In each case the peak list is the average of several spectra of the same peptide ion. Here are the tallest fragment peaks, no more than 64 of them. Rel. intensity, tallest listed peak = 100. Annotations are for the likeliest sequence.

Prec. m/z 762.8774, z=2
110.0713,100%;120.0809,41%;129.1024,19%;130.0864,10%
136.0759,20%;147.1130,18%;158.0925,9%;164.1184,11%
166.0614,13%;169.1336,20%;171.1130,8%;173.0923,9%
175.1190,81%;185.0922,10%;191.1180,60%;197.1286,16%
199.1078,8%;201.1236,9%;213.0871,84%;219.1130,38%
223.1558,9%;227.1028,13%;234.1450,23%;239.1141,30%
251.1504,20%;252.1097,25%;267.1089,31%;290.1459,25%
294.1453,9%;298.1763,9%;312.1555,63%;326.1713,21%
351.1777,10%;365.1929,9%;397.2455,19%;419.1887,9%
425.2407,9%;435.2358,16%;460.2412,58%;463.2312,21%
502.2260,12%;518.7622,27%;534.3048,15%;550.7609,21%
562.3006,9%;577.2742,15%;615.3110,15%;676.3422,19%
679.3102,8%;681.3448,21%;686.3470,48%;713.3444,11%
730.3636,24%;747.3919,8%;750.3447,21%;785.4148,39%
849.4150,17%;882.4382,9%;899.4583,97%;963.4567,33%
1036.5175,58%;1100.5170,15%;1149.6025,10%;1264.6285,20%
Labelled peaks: y1 +R = 175.1190; y2 +D = 290.1459; y3 +E = 419.1887; y5 +LM[Oxidation] = 679.3102; y6 +A = 750.3447; y7 +V = 849.4150; y8 +N = 963.4567; y9 +H = 1100.5170; y9^2+ = 550.7609; y12^2+ +PDI = 713.3444; b2 +VP = 197.1286; b3 +D = 312.1555; b4 +I = 425.2407; b5 +H = 562.3006; b6 +N = 676.3422; y1-NH3 = 158.0925; y4-CH4SO = 502.2260; y5-CH4SO = 615.3110; y6-CH4SO = 686.3470; y7-CH4SO = 785.4148; y8-CH4SO = 899.4583; y9-CH4SO = 1036.5175; y9-CH4SO^2+ = 518.7622; y10-CH4SO = 1149.6025; y11-CH4SO = 1264.6285; y12-CH4SO^2+ = 681.3448; b3-H2O = 294.1453; a2 = 169.1336; a4 = 397.2455; a5 = 534.3048; internal-PDI = 326.1713; internal-HNV = 351.1777; internal-IHN = 365.1929; internal-PDIH = 463.2312; internal-PDIHN = 577.2742; Imm-H = 110.0713
Sequence: VPDIHNVALM[Oxidation]EDR - confident
Chemical formula: C64H105N19O22S | Explained intensity: 60% | Backbone bonds with an ion: 11 of 12 | Order not fixed by the main ion series: L9-M10

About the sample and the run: Organism(s): Escherichia coli. How were the ions fragmented? By HCD.